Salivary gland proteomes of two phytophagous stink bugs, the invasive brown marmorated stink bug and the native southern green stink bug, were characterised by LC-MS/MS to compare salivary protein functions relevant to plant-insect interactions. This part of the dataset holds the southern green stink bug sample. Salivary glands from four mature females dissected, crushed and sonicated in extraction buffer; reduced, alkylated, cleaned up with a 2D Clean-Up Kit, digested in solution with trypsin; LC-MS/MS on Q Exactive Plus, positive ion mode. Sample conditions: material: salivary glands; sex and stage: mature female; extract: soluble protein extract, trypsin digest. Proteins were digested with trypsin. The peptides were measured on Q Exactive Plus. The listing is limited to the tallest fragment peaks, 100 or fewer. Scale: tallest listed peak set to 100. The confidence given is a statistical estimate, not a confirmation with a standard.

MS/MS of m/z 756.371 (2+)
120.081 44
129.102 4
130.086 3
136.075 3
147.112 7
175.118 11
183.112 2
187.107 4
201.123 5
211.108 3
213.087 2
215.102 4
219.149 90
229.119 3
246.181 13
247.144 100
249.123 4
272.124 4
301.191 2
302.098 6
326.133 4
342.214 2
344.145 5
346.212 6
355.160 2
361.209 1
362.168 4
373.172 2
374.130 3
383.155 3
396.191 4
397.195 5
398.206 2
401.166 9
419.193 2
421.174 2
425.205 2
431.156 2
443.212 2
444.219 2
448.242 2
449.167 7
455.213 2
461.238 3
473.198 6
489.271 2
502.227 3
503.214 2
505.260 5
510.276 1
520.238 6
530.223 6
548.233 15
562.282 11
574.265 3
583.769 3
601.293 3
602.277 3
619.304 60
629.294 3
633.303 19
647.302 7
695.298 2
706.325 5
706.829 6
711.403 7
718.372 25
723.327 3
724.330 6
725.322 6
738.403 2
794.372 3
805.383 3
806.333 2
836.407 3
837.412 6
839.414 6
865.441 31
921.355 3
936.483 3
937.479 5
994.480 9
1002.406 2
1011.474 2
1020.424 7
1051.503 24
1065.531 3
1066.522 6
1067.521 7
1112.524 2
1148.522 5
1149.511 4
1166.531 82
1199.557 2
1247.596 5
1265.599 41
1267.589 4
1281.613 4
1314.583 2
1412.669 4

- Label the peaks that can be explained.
  120.08,imm(F)
129.10,y(1)-H2O
130.09,y(1)-NH3
147.11,y(1)
187.11,int(VN(deam)-CO)
215.10,int(VN(deam))
219.15,a(2)
246.18,y(2)
247.14,b(2)
272.12,int(VN(deam)G)
302.10,int(N(deam)GE)
346.21,b(3)
361.21,y(3)
362.17,int(FVN(deam))
401.17,int(VN(deam)GE)
419.19,int(FVN(deam)G)
448.24,y(4)
449.17,int(N(deam)GEF)
461.24,b(4)
505.26,y(5)
562.28,y(6)
583.77,y(12) 2+
601.29,y(7)-H2O
602.28,y(7)-NH3
619.30,y(7)
629.29,b(6)-H2O
633.30,y(13) 2+
647.30,b(6)
718.37,y(8)
794.37,b(7)
865.44,y(9)
994.48,y(10)
1051.50,y(11)
1148.52,y(12)-H2O
1149.51,y(12)-NH3
1166.53,y(12)
1247.60,y(13)-H2O
1265.60,y(13)
1412.67,y(14)

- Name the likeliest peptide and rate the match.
  1) VFVN(deam)GEFVGGGSDVK (firm)

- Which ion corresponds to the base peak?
  Identity of m/z 247.144: b(2) - the first 2 residues (VF), charge 1+.

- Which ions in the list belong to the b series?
  b2, b3, b4, b6 and b7.

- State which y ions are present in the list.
  y1, y2, y3, y4, y5, y6, y7, y8, y9, y10, y11, y12, y13 and y14.